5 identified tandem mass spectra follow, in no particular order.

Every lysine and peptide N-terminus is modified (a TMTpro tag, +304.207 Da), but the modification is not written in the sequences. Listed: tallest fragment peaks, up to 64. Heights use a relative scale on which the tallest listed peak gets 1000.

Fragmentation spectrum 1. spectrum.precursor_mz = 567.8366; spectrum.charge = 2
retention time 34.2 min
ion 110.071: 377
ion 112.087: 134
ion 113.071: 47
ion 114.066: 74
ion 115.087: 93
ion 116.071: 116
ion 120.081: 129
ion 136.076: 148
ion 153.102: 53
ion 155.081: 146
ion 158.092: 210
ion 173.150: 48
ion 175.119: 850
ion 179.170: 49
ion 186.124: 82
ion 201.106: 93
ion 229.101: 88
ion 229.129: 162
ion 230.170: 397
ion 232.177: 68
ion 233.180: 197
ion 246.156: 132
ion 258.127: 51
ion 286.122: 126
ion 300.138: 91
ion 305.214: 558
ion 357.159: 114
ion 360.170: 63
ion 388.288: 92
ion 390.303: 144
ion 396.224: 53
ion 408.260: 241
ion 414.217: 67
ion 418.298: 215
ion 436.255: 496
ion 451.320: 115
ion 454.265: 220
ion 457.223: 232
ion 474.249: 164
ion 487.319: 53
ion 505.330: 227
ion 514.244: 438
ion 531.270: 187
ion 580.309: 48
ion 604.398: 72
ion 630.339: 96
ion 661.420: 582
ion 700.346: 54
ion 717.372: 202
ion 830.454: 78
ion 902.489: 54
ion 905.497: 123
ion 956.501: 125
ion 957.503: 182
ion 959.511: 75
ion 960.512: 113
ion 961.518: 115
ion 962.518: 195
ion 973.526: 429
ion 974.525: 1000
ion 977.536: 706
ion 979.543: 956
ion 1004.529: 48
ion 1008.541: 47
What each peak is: 175.119 y1 | 246.156 y2 | 474.249 y4 | 531.270 y5 | 630.339 y6 | 717.372 y7 | 418.298 b1 | 505.330 b2 | 604.398 b3 | 661.420 b4 | 158.092 y1-NH3 | 229.129 y2-NH3 | 360.170 y3-NH3 | 457.223 y4-NH3 | 514.244 y5-NH3 | 700.346 y7-NH3 | 487.319 b2-H2O | 390.303 a1 | 286.122 internal-GPM | 300.138 internal-PMA | 357.159 internal-GPMA | 112.087 immonium R-NH3 | 305.214 tag ion
Peptide candidates:
1. LSVGPMAR 0.99

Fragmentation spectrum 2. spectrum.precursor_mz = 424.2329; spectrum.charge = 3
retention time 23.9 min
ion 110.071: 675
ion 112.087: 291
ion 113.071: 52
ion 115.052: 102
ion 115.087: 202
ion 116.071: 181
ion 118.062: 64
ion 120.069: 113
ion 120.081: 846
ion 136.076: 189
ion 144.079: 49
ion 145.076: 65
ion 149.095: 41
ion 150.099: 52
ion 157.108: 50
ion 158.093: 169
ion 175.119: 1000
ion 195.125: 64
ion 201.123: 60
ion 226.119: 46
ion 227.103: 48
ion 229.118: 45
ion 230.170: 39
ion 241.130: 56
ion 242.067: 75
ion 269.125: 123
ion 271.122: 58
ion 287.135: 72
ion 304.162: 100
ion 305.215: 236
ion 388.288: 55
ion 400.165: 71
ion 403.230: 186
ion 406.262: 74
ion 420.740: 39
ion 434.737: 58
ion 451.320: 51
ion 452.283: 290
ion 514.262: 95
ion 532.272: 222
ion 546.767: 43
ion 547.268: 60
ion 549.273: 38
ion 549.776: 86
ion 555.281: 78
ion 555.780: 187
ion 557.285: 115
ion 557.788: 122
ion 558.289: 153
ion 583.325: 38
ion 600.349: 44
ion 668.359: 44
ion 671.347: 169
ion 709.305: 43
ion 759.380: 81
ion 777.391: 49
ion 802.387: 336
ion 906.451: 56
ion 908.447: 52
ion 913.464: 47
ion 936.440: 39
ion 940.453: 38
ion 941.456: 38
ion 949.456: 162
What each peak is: 175.119 y1 | 304.162 y2 | 403.230 y3 | 532.272 y4 | 452.283 b1 | 583.325 b2 | 434.737 b4++ | 157.108 y1-H2O | 158.093 y1-NH3 | 287.135 y2-NH3 | 514.262 y4-H2O | 671.347 y5-NH3 | 802.387 y6-NH3 | 201.123 internal-EV-CO | 229.118 internal-EV | 112.087 immonium R-NH3 | 120.081 immonium F | 305.215 tag ion
Peptide candidates:
1. FMREVER 0.99

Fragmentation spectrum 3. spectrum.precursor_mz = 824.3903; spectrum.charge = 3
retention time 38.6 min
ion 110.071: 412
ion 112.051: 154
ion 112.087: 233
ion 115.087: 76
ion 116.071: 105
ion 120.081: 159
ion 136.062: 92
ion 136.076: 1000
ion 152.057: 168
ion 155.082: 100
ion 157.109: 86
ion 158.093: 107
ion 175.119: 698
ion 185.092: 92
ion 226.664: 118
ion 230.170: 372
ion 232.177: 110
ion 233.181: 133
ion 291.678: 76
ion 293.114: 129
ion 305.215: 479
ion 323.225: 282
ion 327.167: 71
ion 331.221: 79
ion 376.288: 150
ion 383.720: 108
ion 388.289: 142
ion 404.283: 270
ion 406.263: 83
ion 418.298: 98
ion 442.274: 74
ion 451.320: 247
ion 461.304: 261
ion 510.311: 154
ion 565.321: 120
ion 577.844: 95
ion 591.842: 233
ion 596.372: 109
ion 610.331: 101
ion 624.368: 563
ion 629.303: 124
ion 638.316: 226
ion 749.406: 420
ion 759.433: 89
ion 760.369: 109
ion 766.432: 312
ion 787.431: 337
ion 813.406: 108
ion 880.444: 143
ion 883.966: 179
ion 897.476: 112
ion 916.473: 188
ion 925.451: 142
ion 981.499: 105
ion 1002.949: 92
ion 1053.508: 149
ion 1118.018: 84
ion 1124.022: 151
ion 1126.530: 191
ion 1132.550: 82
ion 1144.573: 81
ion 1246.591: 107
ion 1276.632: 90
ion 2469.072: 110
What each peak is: 175.119 y1 | 331.221 y2 | 404.283 b1 | 461.304 b2 | 624.368 b3 | 787.431 b4 | 916.473 b5 | 1132.550 b7 | 1246.591 b8 | 157.109 y1-H2O | 158.093 y1-NH3 | 766.432 y7-CH4SO | 813.406 y7-NH3 | 897.476 y8-CH4SO | 376.288 a1 | 596.372 a3 | 759.433 a4 | 112.087 immonium R-NH3 | 136.076 immonium Y | 305.215 tag ion
Peptide candidates:
1. VGYYETDNYTMPSPAM[+15.9949]RR 0.90
2. VGYYETDNYTM[+15.9949]PSPAMRR 0.10
Positional isomers that this scan does not fully resolve.

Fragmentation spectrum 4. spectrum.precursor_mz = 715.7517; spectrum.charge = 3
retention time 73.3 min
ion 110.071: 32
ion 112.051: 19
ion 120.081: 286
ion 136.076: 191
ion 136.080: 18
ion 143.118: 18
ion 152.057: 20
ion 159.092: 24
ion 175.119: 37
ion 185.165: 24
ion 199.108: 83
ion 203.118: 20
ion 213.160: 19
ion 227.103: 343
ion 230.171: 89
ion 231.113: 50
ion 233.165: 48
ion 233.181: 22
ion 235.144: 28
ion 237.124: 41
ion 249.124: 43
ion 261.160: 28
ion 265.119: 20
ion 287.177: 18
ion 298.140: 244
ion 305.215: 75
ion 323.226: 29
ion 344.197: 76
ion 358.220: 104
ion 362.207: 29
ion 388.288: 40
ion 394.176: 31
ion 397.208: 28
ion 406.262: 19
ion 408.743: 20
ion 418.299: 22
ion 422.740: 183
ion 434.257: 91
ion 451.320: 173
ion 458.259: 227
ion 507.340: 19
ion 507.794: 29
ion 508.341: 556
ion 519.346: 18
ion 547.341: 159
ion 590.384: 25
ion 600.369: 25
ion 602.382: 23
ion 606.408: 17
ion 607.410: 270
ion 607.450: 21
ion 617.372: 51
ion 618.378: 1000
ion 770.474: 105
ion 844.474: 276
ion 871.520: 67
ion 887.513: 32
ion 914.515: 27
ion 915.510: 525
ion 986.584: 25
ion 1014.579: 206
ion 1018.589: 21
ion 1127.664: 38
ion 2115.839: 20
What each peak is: 451.320 y1 | 508.341 y2 | 607.410 y3 | 770.474 y4 | 871.520 y5 | 1018.589 y6 | 434.257 b1 | 547.341 b2 | 618.378 b3 | 844.474 b5 | 915.510 b6 | 1014.579 b7 | 1127.664 b8 | 600.369 b3-H2O | 406.262 a1 | 519.346 a2 | 590.384 a3 | 887.513 a6 | 986.584 a7 | 185.165 internal-VL-CO | 199.108 internal-PE-CO | 213.160 internal-VL | 227.103 internal-PE | 231.113 internal-FT-H2O | 233.165 internal-LF-CO | 237.124 internal-TY-CO | 249.124 internal-FT | 261.160 internal-LF | 265.119 internal-TY | 298.140 internal-APE | 344.197 internal-LFT-H2O | 362.207 internal-LFT | 397.208 internal-PEAV | 120.081 immonium F | 136.076 immonium Y | 305.215 tag ion
Peptide candidates:
1. ELAPEAVLFTYVGK 0.99

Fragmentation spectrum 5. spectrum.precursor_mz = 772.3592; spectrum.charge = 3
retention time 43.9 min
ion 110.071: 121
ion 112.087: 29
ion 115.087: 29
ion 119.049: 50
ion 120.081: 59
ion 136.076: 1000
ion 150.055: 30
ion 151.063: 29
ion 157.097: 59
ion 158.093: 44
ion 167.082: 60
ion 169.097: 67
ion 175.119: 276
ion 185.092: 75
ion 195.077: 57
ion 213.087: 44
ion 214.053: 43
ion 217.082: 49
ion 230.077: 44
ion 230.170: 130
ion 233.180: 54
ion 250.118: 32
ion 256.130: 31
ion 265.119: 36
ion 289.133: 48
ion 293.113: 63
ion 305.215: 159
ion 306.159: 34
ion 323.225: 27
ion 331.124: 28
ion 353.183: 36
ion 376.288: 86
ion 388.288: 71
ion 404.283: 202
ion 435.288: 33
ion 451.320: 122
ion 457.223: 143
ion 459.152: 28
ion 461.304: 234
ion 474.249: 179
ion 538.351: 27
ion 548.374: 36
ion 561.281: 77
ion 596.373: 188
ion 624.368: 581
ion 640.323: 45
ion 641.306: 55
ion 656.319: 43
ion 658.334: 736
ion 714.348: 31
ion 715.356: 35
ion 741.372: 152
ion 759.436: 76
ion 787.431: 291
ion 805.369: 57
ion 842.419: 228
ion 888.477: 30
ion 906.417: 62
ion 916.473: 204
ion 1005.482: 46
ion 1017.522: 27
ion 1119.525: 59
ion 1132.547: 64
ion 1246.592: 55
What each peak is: 175.119 y1 | 306.159 y2 | 474.249 y4 | 561.281 y5 | 658.334 y6 | 805.369 y7 | 906.417 y8 | 404.283 b1 | 461.304 b2 | 624.368 b3 | 787.431 b4 | 916.473 b5 | 1017.522 b6 | 1132.547 b7 | 1246.592 b8 | 158.093 y1-NH3 | 289.133 y2-NH3 | 457.223 y4-NH3 | 640.323 y6-H2O | 641.306 y6-NH3 | 741.372 y7-CH4SO | 842.419 y8-CH4SO | 1005.482 y9-CH4SO | 1119.525 y10-CH4SO | 376.288 a1 | 596.373 a3 | 759.436 a4 | 888.477 a5 | 157.097 internal-PS-CO | 167.082 internal-PS-H2O | 169.097 internal-PA | 185.092 internal-PS | 217.082 internal-TD | 230.077 internal-DN | 256.130 internal-SPA | 265.119 internal-YT | 293.113 internal-YE | 331.124 internal-TDN | 353.183 internal-PSPA | 112.087 immonium R-NH3 | 136.076 immonium Y | 305.215 tag ion
Peptide candidates:
1. VGYYETDNYTM[+15.9949]PSPAMR 0.99

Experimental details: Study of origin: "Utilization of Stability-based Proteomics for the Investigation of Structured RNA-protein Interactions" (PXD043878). The specimen is from Homo sapiens. LNCaP nuclear lysates treated with RNA ligands; SPROX, TPP or triple helix pulldown; iFASP digestion, TMT 16-plex labelling, offline C18 cleanup; LC-MS/MS on Orbitrap Exploris 480. Conditions of this sample: strain: LNCaP; material: nuclear lysate. Digested with trypsin. Peptides were fragmented with HCD and the spectra were recorded on Orbitrap Exploris 480.